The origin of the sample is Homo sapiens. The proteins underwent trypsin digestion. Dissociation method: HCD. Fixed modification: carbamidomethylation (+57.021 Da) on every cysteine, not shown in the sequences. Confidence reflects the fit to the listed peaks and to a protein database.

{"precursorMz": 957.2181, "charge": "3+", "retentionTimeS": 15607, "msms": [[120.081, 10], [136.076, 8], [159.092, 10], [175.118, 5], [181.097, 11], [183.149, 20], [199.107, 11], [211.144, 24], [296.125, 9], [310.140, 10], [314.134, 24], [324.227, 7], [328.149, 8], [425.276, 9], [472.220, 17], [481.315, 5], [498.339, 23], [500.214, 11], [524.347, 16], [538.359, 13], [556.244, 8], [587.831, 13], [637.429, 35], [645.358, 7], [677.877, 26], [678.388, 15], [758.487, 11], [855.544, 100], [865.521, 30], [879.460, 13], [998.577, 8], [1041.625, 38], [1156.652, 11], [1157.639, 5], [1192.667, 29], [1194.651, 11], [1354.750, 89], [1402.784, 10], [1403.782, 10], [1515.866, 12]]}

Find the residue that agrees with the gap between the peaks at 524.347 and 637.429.
It works out to 113.082, which fits leucine or isoleucine (L/I) (residue mass 113.084).

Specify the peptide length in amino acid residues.
The peptide is 25 residues long.

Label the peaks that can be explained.
immonium F 120.08
immonium W 159.09
y1 175.12
internal PT-H2O 181.10
internal LP-CO 183.15
internal PT 199.11
internal LP 211.14
internal PTD-H2O 296.13
internal PTE-H2O 310.14
internal PTD 314.13
internal LLP 324.23
internal PTE 328.15
internal PTLL 425.28
y4-NH3 481.32
y4 498.34
internal PTDW 500.21
b5 524.35
internal PTLLL 538.36
internal PMPTE 556.24
b6 637.43
y11^2 677.88
y6 758.49
y7 855.54
b8 865.52
y8 1041.63
y9 1156.65
b11 1192.67
y11 1354.75
b13 1402.78
b13 M+1 1403.78
b14 1515.87

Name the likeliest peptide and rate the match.
VPTLLLPMPTEPLLPTDWPFLPLIR
Est. probability: 0.99